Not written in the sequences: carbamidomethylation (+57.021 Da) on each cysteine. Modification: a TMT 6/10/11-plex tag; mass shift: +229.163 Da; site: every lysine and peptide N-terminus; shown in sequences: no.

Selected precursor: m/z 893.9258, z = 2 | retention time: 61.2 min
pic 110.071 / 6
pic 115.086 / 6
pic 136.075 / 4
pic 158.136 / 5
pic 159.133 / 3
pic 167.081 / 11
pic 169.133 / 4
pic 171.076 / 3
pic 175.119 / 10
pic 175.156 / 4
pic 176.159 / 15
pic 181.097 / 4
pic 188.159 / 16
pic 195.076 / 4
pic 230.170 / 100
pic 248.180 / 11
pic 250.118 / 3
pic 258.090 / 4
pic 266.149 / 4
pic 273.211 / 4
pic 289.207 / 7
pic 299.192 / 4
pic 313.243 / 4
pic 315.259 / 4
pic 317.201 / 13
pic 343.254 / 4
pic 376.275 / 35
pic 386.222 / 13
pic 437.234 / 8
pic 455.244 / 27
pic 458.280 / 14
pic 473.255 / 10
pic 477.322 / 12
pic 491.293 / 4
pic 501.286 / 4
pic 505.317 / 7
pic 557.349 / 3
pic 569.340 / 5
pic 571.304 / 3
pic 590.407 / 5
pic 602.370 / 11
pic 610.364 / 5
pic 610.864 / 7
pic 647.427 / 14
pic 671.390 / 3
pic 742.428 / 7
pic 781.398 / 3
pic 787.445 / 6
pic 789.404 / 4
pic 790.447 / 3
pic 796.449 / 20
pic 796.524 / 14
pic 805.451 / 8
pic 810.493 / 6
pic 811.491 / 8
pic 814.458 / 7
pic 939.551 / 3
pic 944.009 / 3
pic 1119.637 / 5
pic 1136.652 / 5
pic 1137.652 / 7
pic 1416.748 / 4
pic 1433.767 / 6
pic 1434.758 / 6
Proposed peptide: SS[+79.9663]S[+79.9663]PTQYGLTK
Estimated probability: 35%
Close rivals: SS[+79.9663]SPT[+79.9663]QYGLTK (30%); SSS[+79.9663]PT[+79.9663]QYGLTK (30%)
The site of the modification is ambiguous.
Protein: Mitogen-activated protein kinase kinase kinase 20 (MAP3K20, Q9NYL2)
Protein positions: 635-645
Neutral mass: 1785.837 Da
Explained peaks (best match): 136.075 [imm. Y] | 230.170 [intact tag] | 289.207 [a1] | 317.201 [b1] | 376.275 [y1] | 386.222 [b2-H3PO4] | 477.322 [y2] | 590.407 [y3] | 647.427 [y4] | 810.493 [y5] | 1136.652 [y8]

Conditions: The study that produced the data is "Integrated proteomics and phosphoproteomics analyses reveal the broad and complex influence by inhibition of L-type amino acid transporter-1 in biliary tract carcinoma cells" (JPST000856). Source species: Homo sapiens. Cells treated with JPH203 for 1 day; proteins digested, TMT-labelled, phosphopeptides enriched by immobilized metal affinity chromatography (IMAC) or whole proteome analysed; fractionated; LC-MS/MS on Q Exactive with MS2-based TMT quantitation. Sample details: strain: KKU-100; material: biliary tract cancer cells; extract: IMAC phosphopeptide enrichment. The protein sample was treated with trypsin for digestion. Tandem mass spectra were obtained on Q Exactive.